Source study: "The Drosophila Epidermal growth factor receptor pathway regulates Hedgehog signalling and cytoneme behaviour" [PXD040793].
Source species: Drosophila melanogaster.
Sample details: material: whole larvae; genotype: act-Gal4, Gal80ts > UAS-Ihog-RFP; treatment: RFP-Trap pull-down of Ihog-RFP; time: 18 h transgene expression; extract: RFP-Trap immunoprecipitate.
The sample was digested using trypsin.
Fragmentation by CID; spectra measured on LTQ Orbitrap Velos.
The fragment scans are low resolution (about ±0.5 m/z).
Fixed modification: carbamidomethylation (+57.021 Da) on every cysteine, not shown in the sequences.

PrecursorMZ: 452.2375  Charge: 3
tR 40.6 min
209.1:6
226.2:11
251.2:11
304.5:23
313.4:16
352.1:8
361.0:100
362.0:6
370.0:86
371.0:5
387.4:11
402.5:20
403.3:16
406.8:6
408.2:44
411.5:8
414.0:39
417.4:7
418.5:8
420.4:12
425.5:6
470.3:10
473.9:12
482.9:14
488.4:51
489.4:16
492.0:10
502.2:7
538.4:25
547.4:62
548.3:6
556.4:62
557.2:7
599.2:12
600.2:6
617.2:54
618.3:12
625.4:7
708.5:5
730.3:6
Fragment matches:
  387.4 y3
  488.4 y4
  625.4 y5
  313.4 y5^2
  370.0 y6^2
  492.0 y8^2
  556.4 y9^2
  414.0 y10^3
  502.2 b4
  617.2 b5
  730.3 b6
  470.3 y4-H2O
  418.5 y7-H2O^2
  482.9 y8-H2O^2
  226.2 b2-H2O
  599.2 b5-H2O
  489.4 y4 M+1
  618.3 b5 M+1
Ranked matches:
#1 DKEEDLHTVLR	very high, 99%
Theoretical neutral mass: 1353.6888 Da
Share of listed intensity explained: 52%
Neutral mass: 1353.691 Da
Order not shown by the fragments: V9-R11